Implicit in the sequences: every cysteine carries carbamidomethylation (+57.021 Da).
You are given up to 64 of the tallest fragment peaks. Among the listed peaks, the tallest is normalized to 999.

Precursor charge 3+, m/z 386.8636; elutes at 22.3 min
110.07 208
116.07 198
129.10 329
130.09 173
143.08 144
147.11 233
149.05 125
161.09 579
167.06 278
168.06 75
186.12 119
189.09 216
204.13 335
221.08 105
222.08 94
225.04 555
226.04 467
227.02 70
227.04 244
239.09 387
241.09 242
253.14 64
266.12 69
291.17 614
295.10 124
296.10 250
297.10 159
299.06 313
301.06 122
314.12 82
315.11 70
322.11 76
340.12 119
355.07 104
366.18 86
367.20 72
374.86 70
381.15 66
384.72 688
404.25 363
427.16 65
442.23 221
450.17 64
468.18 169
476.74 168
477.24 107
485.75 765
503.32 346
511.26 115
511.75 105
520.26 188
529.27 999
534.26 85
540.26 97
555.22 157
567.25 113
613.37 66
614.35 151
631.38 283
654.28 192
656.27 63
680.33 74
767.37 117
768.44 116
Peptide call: TSSDHQVLSGK (confidence 99%)
Monoisotopic mass: 1157.5677 Da
Error: +1.1 ppm
Explained intensity: 58%
Cleavages seen: 10 of 10
Organism: Homo sapiens
Fragment ions:
110.07 208 imm H
116.07 198 ?
129.10 329 y1-H2O
130.09 173 y1-NH3
143.08 144 ?
147.11 233 y1
149.05 125 ?
161.09 579 a2
167.06 278 ?
168.06 75 ?
186.12 119 y2-H2O
189.09 216 b2
204.13 335 y2
221.08 105 ?
222.08 94 ?
225.04 555 ?
226.04 467 ?
227.02 70 ?
227.04 244 ?
239.09 387 ?
241.09 242 ?
253.14 64 ?
266.12 69 int(HQ)
291.17 614 y3
295.10 124 ?
296.10 250 ?
297.10 159 ?
299.06 313 ?
301.06 122 ?
314.12 82 ?
315.11 70 ?
322.11 76 int(SDH-H2O)
340.12 119 int(SDH)
355.07 104 ?
366.18 86 ?
367.20 72 ?
374.86 70 ?
381.15 66 int(DHQ)
384.72 688 y7++
404.25 363 y4
427.16 65 int(SSDH)
442.23 221 y8++
450.17 64 ?
468.18 169 int(SDHQ)
476.74 168 y9-H2O++
477.24 107 y9-NH3++
485.75 765 y9++
503.32 346 y5
511.26 115 ?
511.75 105 ?
520.26 188 y10-H2O++
529.27 999 y10++
534.26 85 ?
540.26 97 ?
555.22 157 ?
567.25 113 ?
613.37 66 y6-H2O
614.35 151 y6-NH3
631.38 283 y6
654.28 192 ?
656.27 63 b6
680.33 74 ?
767.37 117 ?
768.44 116 y7

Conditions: The origin of the sample is Homo sapiens. Spectra were acquired by HCD fragmentation.